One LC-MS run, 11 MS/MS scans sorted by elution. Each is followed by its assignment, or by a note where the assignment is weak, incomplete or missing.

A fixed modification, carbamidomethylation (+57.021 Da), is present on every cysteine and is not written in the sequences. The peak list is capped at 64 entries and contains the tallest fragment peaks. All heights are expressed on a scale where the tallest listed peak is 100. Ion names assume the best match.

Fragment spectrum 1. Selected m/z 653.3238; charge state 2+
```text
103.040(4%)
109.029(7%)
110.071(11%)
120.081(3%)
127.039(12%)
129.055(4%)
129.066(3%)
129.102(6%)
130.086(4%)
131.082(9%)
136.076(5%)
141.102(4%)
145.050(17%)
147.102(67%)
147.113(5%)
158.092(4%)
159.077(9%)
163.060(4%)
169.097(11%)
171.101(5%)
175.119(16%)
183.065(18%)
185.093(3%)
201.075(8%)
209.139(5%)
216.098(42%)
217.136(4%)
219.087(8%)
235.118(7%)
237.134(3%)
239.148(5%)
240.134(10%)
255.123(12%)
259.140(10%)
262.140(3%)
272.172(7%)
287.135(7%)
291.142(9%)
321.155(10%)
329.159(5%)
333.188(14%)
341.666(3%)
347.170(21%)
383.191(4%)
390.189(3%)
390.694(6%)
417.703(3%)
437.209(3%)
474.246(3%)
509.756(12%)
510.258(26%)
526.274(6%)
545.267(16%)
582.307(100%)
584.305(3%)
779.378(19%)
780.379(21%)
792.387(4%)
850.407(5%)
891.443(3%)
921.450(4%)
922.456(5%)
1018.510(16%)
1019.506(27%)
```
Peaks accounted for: 216.10 = b3+ | 1019.51 = y10+ isotope | 510.26 = y10++ isotope | 780.38 = y7+ isotope | 779.38 = y7+ | 175.12 = y1+ | 545.27 = y5+ | 1018.51 = y10+ | 333.19 = y3+ | 509.76 = y10++ | 110.07 = H immonium | 259.14 = a4+ | 240.13 = internal APA | 131.08 = a2+ | 159.08 = b2+ | 287.14 = b4+ | 390.69 = y7++ isotope | 922.46 = y9+ isotope | 158.09 = y1-NH3+ | 921.45 = y9+ | 390.19 = y7++ | 474.25 = internal PAAPH | 437.21 = b6-H2O+
Interpretation: SAGAPAAPHPDTGR isolated at M+1
P(correct): 99%

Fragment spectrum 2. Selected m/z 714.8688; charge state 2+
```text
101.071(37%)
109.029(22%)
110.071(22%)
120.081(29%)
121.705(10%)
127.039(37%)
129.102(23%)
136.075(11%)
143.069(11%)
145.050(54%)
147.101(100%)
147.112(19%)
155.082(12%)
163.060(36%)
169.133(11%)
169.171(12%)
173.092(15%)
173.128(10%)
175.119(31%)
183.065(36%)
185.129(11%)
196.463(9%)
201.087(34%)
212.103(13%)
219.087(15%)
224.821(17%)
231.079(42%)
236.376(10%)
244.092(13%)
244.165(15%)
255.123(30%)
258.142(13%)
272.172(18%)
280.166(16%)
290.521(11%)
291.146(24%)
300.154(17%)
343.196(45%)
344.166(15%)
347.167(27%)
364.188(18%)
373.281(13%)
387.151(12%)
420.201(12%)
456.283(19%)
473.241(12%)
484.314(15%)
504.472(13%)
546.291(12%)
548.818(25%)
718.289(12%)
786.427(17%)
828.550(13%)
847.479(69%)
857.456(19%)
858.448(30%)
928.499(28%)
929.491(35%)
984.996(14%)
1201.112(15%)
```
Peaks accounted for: 101.07 = Q immonium | 201.09 = b2+ | 175.12 = y1+ | 928.50 = y10+ | 857.46 = y9+ | 786.43 = y8+ | 173.09 = a2+ | 387.15 = b4+
Interpretation: AEADLAAQQAAAAAR isolated at M+1
P(correct): 80%

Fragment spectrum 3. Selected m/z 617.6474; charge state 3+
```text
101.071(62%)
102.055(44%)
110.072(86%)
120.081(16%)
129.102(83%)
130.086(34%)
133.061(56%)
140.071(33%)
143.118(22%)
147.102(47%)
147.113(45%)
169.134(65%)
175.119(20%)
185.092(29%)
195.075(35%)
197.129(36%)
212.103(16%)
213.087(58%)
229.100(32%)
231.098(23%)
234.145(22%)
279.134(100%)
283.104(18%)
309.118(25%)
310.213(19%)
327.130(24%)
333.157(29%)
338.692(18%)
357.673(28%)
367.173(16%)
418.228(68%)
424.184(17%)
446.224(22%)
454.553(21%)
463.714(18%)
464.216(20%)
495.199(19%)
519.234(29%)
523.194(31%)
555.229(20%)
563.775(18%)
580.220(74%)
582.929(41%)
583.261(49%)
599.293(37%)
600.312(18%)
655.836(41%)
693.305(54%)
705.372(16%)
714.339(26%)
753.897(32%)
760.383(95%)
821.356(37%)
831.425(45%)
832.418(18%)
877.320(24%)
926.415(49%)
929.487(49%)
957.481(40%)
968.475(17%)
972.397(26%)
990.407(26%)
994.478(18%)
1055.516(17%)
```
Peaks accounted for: 760.38 = y8+ | 110.07 = H immonium | 129.10 = y1-H2O+ | 418.23 = y4+ | 213.09 = b2-H2O+ | 831.43 = y9+ | 147.11 = y1+ | 102.06 = a1+ | 655.84 = y14++ | 599.29 = y13++ | 130.09 = y1-NH3+ | 753.90 = y16++ | 327.13 = b3-H2O+ | 231.10 = b2+ | 234.15 = y2+ | 310.21 = internal PVL | 563.78 = y12++ | 424.18 = b4-H2O+ | 1055.52 = y11+ | 968.48 = y10+ | 367.17 = internal AASH | 705.37 = y15++
Interpretation: ETNPVLAASHAPSSAPSSK
P(correct): 99%

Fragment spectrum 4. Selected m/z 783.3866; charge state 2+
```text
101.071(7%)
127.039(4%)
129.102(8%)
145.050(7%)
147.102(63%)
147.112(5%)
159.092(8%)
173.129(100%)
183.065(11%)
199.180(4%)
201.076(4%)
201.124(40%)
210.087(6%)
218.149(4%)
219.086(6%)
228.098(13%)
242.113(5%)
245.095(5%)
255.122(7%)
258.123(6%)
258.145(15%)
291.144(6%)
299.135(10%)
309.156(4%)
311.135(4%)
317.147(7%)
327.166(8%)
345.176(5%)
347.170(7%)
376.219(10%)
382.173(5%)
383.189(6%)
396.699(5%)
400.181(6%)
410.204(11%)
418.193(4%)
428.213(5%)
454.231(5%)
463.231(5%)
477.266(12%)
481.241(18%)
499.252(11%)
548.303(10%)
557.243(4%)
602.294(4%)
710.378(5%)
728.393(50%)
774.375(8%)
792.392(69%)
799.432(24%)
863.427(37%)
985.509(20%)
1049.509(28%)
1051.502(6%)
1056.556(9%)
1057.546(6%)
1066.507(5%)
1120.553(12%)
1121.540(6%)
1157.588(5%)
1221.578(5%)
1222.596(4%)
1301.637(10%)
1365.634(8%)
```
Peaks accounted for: 173.13 = a2+ | 792.39 = y8+ | 728.39 = y8-CH4SO+ | 201.12 = b2+ | 863.43 = y9+ | 1049.51 = y10+ | 799.43 = y9-CH4SO+ | 985.51 = y10-CH4SO+ | 258.15 = b3+ | 477.27 = y5+ | 1120.55 = y11+ | 499.25 = b6-H2O+ | 548.30 = y6+ | 376.22 = y4+ | 774.38 = b8+ | 1365.63 = y14+ | 159.09 = W immonium | 129.10 = y1-H2O+ | 327.17 = b4-H2O+ | 317.15 = internal GSTA | 258.12 = internal AW | 1157.59 = y12-CH4SO+ | 396.70 = y8++ | 245.10 = internal PM[Oxidation] | 428.21 = b5-H2O+ | 345.18 = b4+ | 147.11 = y1+ | 218.15 = y2+ | 602.29 = y12-H2O++
Interpretation: TVGSTAWAPM[Oxidation]ATGTAK
P(correct): 98%

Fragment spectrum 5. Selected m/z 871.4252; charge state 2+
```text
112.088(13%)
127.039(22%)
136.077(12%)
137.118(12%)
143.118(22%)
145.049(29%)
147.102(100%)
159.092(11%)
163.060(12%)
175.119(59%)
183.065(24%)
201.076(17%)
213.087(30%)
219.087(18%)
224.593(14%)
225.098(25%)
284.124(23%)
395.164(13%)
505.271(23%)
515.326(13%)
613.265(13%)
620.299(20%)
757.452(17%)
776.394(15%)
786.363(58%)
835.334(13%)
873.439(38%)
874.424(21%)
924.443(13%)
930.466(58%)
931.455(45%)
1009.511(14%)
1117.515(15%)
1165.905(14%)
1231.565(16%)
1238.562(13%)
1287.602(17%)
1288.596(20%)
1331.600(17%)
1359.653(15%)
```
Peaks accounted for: 175.12 = y1+ | 930.47 = y10+ | 873.44 = y9+ | 505.27 = y5+ | 284.12 = internal PDA | 143.12 = a2+ | 1288.60 = y14+ isotope | 620.30 = y6+ | 1287.60 = y14+ | 776.39 = y8+ | 112.09 = R-NH3 immonium | 159.09 = W immonium
Interpretation: AVPDAGGGWGPGVDAATSR isolated at M+1
P(correct): 90%

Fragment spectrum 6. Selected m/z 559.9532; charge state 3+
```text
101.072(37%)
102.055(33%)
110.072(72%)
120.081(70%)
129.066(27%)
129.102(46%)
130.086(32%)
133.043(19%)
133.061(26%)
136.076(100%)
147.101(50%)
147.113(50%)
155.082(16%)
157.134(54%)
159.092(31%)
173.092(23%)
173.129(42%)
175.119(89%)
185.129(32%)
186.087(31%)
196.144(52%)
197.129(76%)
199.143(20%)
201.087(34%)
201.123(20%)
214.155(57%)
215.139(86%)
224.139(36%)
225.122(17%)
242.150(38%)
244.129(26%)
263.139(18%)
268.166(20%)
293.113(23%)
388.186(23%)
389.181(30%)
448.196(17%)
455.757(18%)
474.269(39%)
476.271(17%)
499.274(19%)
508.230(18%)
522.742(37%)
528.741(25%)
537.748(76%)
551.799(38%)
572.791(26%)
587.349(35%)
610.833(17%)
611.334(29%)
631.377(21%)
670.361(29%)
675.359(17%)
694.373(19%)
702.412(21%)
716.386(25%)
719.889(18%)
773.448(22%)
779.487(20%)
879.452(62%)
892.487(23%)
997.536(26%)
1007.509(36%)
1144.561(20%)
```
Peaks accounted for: 136.08 = Y immonium | 175.12 = y1+ | 110.07 = H immonium | 120.08 = F immonium | 214.16 = a3+ | 157.13 = a2+ | 242.15 = b3+ | 101.07 = Q immonium | 224.14 = b3-H2O+ | 1007.51 = y8+ | 185.13 = b2+ | 572.79 = y9++ | 892.49 = y7+
Interpretation: LAGQYHDTDQLLFR isolated at M+1
P(correct): 80%

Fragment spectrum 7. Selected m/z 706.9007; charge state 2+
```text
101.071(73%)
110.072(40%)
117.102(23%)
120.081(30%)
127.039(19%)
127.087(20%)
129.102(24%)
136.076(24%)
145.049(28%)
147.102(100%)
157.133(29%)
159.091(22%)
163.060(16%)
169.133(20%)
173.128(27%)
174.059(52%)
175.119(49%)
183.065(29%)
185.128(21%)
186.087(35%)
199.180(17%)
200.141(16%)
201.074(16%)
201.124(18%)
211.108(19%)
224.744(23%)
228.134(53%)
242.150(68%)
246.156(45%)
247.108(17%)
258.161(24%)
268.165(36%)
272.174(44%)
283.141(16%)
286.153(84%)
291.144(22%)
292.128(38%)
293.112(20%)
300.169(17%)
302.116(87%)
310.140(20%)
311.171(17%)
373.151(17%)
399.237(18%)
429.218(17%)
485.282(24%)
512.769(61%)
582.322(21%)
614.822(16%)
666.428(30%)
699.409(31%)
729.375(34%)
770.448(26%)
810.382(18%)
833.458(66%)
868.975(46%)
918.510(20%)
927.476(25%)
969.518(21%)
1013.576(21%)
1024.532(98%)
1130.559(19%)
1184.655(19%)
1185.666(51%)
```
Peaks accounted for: 101.07 = Q immonium | 228.13 = b2+ | 1185.67 = y11+ isotope | 175.12 = y1+ | 272.17 = y2+ | 699.41 = y6+ | 770.45 = y7+ | 485.28 = y4+ | 211.11 = b2-NH3+ | 1184.66 = y11+ | 311.17 = b3-H2O+ | 200.14 = a2+
Interpretation: VQTAELATIVNPR isolated at M+1
P(correct): 80%

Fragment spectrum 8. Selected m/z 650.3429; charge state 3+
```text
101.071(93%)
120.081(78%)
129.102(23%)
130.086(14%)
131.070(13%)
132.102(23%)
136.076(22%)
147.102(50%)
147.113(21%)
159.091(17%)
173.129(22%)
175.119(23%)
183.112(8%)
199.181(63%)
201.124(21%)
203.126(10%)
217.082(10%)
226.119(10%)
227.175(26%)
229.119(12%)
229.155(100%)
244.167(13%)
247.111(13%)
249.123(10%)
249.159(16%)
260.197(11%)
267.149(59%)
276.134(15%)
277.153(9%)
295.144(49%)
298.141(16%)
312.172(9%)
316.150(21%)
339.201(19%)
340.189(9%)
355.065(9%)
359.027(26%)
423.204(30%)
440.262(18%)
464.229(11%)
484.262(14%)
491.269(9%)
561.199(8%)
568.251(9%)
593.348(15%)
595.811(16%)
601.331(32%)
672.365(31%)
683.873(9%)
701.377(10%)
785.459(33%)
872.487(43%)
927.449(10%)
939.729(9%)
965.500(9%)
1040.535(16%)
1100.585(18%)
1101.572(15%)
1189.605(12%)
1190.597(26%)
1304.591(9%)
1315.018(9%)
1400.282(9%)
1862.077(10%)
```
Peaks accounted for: 101.07 = Q immonium | 120.08 = F immonium | 199.18 = a2+ | 227.18 = b2+ | 175.12 = y1+ | 136.08 = Y immonium | 1040.54 = b11+ | 484.26 = y4+ | 1189.61 = y10+ | 965.50 = b10-H2O+
Interpretation: LLSSTAANPQGFYIATHR isolated at M+2
P(correct): 60%

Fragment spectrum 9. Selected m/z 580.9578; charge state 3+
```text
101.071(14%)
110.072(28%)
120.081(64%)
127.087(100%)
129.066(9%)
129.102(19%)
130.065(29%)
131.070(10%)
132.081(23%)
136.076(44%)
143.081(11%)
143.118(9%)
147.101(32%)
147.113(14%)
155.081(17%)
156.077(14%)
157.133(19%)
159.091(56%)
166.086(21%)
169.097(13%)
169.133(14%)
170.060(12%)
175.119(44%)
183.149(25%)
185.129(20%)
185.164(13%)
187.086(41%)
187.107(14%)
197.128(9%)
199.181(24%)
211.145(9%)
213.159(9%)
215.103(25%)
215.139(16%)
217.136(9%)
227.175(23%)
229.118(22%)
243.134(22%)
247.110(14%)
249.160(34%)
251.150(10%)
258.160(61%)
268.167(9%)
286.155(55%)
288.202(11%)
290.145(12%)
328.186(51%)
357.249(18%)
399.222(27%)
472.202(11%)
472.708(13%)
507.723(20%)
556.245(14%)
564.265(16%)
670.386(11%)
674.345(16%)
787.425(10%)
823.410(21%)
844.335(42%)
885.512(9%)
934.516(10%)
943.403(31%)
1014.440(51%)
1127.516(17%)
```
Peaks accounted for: 258.16 = a2+ | 159.09 = W immonium | 286.16 = b2+ | 328.19 = internal LDV | 1014.44 = y8+ | 175.12 = y1+ | 844.34 = y6+ | 943.40 = y7+ | 110.07 = H immonium | 399.22 = internal DVLA | 507.72 = y8++ | 1127.52 = y9+ | 564.27 = y9++ | 556.25 = y4+ | 101.07 = Q immonium | 472.71 = y7++ isotope | 290.15 = y2+ | 472.20 = y7++
Interpretation: VWLDVLAVCQHEDR isolated at M+1
P(correct): 98%

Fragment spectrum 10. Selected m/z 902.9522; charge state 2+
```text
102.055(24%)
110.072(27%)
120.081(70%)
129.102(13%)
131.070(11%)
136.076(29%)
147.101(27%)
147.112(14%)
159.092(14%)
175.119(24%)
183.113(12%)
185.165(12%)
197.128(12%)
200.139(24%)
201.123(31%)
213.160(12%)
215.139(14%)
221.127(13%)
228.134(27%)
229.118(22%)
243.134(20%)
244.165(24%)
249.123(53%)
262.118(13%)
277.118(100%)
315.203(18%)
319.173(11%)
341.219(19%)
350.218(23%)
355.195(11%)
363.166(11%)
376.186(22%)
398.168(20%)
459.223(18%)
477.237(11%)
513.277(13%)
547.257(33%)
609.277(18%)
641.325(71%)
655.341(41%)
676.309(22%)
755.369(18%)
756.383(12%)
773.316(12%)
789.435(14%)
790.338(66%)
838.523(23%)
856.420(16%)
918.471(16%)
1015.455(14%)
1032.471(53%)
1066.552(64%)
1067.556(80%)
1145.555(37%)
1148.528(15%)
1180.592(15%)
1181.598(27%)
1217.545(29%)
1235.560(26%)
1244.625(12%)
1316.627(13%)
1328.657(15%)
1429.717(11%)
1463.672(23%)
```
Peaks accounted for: 277.12 = b2+ | 1067.56 = y10+ isotope | 641.33 = y6+ | 120.08 = F immonium | 1066.55 = y10+ | 249.12 = a2+ | 1145.56 = b10-H2O+ | 1181.60 = y11+ isotope | 102.06 = E immonium | 244.17 = y2+ | 376.19 = b3+ | 398.17 = internal PGDQ | 755.37 = y7+ | 459.22 = b4-H2O+ | 856.42 = y8+ | 1180.59 = y11+ | 147.11 = y1+ | 129.10 = y1-H2O+ | 355.20 = y3-NH3+ | 363.17 = internal TFN | 477.24 = b4+
Interpretation: FEVTFNPLTNPGDQPK isolated at M+1
P(correct): 90%
Lower-ranked matches: FEVTFN[Deamidated]PLTNPGDQPK, probability 5%
The 1 Da shift has two readings: isotope or deamidation.

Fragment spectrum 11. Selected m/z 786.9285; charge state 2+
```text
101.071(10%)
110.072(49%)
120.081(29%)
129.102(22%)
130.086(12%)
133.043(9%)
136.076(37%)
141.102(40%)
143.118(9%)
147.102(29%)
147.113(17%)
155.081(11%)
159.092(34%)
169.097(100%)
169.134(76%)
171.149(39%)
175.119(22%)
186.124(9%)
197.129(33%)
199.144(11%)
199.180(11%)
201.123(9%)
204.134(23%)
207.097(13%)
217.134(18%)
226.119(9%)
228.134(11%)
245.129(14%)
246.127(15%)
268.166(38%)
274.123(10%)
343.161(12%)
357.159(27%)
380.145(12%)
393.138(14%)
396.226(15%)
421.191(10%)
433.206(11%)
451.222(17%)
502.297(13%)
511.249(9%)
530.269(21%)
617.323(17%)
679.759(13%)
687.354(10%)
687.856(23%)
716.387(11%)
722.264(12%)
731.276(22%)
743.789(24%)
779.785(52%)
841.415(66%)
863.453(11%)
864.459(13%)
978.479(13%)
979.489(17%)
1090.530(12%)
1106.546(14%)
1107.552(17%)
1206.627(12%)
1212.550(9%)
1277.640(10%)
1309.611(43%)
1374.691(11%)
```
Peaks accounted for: 171.15 = a2+ | 120.08 = F immonium | 687.86 = y13++ isotope | 204.13 = y2+ | 129.10 = y1-H2O+ | 1107.55 = y10+ isotope | 147.11 = y1+ | 979.49 = y9+ isotope | 617.32 = y6+ | 1106.55 = y10+ | 978.48 = y9+ | 864.46 = y8+ isotope | 502.30 = y5+ | 130.09 = y1-NH3+ | 716.39 = y7+ | 199.14 = b2+ | 863.45 = y8+ | 101.07 = Q immonium | 687.35 = y13++ | 186.12 = y2-H2O+
Interpretation: VVPAVQDFVDANLGK isolated at M+1
P(correct): 99%

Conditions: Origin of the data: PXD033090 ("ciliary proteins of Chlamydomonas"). Species of origin: Chlamydomonas reinhardtii. Conditions of this sample: strain: 21gr (CC-1690, mt+); genotype: wild type; material: cilia. The proteins had been digested by trypsin. Spectra from Q Exactive HF, fragmentation method HCD.